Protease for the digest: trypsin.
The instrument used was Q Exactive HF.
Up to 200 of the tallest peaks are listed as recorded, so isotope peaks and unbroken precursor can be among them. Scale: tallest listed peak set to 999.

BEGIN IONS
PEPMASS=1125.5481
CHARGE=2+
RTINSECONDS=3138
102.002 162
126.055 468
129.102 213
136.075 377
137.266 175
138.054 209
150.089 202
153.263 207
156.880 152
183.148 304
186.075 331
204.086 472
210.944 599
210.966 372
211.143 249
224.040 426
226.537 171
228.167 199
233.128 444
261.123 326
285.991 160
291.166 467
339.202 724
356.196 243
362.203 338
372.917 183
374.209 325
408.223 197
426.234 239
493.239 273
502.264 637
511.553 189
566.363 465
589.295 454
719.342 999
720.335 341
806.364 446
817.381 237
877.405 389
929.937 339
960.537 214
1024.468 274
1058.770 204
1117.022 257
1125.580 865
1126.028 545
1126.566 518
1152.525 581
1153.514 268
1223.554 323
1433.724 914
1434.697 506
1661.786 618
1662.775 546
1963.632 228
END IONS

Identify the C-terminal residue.
K, that is, lysine.

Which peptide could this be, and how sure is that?
YPLQSPMPLAGAFASPEMASGK 99%

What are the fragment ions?
y1-H2O (129.102) | imm. Y (136.075) | internal PL-CO (183.148) | internal PL (211.143) | a2 (233.128) | b2 (261.123) | y3 (291.166) | internal PLQ (339.202) | b3-H2O (356.196) | y4 (362.203) | b3 (374.209) | internal PLQS (426.234) | y5 (493.239) | b4 (502.264) | b5 (589.295) | y7 (719.342) | y8 (806.364) | b7 (817.381) | y9 (877.405) | y19-H2O++ (929.937) | y10 (1024.468) | precursor-NH3++ (1117.022) | y12 (1152.525) | y13 (1223.554) | y15 (1433.724) | y17 (1661.786)

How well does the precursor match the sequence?
Expected m/z 1125.5503; deviation -2.0 ppm.

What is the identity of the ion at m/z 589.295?
At m/z 589.295 the ion is b5, which denotes the first 5 residues (YPLQS), charge 1+.

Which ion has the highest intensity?
m/z 719.342 is y7: the last 7 residues (PEMASGK), charge 1+.

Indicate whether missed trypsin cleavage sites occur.
It has none.